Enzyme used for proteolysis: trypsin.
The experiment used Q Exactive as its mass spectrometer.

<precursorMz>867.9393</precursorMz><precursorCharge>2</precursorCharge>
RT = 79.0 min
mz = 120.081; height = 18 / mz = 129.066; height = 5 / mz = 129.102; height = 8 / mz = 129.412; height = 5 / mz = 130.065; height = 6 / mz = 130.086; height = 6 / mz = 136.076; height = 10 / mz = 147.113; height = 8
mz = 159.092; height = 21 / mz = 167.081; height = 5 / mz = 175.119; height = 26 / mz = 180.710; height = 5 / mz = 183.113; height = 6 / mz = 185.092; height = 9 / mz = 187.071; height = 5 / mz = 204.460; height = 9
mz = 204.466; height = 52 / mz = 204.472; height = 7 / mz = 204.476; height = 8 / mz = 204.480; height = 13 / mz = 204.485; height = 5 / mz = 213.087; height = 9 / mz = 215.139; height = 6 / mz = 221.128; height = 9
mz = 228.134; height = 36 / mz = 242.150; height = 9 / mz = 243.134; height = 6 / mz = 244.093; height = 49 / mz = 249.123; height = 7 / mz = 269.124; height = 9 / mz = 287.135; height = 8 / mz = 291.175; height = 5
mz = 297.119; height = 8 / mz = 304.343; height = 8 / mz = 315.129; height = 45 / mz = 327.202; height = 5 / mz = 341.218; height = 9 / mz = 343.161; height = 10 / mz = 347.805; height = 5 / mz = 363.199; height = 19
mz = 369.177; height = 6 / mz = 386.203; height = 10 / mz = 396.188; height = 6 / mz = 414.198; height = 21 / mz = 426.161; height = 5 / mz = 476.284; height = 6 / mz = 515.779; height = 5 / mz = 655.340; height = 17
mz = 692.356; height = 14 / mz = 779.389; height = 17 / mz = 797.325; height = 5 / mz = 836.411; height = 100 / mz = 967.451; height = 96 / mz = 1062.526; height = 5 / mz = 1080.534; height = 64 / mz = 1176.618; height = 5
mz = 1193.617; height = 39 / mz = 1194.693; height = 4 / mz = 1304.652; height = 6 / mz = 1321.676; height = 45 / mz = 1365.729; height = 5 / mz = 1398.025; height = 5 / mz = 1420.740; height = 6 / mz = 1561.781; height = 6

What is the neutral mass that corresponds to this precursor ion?
The neutral mass is 1733.864 Da, from (m/z − 1.00728) × 2.

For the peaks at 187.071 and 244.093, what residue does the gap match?
It works out to 57.022, which fits glycine (G) (residue mass 57.021).

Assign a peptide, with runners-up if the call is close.
ADGAVQLLMGSSEITSR
Conf.: high, 99%

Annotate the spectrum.
y1 +R = 175.119; y3 +TS = 363.199; y4 +I = 476.284; y6 +SE = 692.356; y7 +S = 779.389; y8 +G = 836.411; y9 +M = 967.451; y10 +L = 1080.534; y11 +L = 1193.617; y12 +Q = 1321.676; y13 +V = 1420.740; b2 +AD = 187.071; b3 +G = 244.093; b4 +A = 315.129; b5 +V = 414.198; b7 +QL = 655.340; y10-H2O = 1062.526; y12-NH3 = 1304.652; b4-H2O = 297.119; b5-H2O = 396.188; a4 = 287.135; a5 = 386.203; GA internal = 129.066; IT internal = 215.139; VQ internal = 228.134; QL internal = 242.150; EI internal = 243.134; VQL internal = 341.218; DGAV internal = 343.161

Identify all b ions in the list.
b2, b3, b4, b5 and b7.